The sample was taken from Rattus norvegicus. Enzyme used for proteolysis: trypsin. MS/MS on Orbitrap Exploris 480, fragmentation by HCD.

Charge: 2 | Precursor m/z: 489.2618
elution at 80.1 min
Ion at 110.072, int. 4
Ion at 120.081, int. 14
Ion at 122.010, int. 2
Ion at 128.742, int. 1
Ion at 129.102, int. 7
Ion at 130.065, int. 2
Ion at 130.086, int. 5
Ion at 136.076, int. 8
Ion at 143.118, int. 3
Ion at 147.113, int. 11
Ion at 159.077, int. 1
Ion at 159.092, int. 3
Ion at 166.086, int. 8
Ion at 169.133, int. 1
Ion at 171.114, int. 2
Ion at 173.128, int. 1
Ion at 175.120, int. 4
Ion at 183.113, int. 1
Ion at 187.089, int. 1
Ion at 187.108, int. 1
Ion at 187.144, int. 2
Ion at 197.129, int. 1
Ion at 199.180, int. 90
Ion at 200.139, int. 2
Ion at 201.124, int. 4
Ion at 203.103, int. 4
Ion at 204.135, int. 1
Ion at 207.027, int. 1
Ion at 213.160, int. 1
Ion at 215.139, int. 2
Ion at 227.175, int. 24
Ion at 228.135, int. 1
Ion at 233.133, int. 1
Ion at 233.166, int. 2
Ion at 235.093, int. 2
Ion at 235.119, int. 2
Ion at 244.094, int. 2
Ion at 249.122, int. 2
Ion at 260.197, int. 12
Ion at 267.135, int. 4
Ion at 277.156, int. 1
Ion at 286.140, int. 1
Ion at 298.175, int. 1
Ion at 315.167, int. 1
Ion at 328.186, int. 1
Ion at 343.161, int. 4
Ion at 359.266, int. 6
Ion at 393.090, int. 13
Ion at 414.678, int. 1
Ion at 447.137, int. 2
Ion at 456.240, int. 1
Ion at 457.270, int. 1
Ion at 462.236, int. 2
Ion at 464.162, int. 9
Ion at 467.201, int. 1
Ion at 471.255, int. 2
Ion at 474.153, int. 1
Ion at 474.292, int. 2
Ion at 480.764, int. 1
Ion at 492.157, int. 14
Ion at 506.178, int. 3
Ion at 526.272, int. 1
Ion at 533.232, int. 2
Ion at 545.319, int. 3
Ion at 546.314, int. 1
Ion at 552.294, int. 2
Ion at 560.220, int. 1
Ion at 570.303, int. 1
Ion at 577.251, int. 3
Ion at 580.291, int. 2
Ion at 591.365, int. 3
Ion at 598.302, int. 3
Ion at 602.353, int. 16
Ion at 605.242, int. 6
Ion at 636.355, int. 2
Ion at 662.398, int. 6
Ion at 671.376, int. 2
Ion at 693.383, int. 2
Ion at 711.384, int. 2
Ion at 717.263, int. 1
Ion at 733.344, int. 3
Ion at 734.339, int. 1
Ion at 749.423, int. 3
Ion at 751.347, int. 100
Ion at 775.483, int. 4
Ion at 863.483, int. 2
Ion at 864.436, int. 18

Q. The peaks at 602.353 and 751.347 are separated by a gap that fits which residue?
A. Here the gap is 148.994, a match for cysteine (C) with methylthio (MMTS) blocking with its residue mass of 148.997.

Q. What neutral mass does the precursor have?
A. Taking the proton mass 1.00728 off the m/z and then multiplying by 2 gives 976.509 Da.

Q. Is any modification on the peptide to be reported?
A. Yes. Modification list: methylthio (MMTS) blocking on C3.

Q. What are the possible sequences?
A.
1. LLC[Methylthio]GADVLK: 0.99

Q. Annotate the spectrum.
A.
129.10  y1-18
130.09  y1-17
147.11  y1
199.18  a2
207.03  internal C[Methylthio]G
213.16  internal VL
227.18  b2
244.09  internal GAD
260.20  y2
286.14  internal ADV
328.19  internal DVL
343.16  internal GADV
359.27  y3
393.09  internal C[Methylthio]GAD
457.27  y4-17
474.29  y4
602.35  y6
751.35  y7
864.44  y8

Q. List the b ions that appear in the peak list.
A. b2.

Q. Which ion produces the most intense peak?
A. The peak at m/z 751.347 is y7: the last 7 residues (CGADVLK), charge 1+.

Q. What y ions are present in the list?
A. y1, y2, y3, y4, y6, y7 and y8.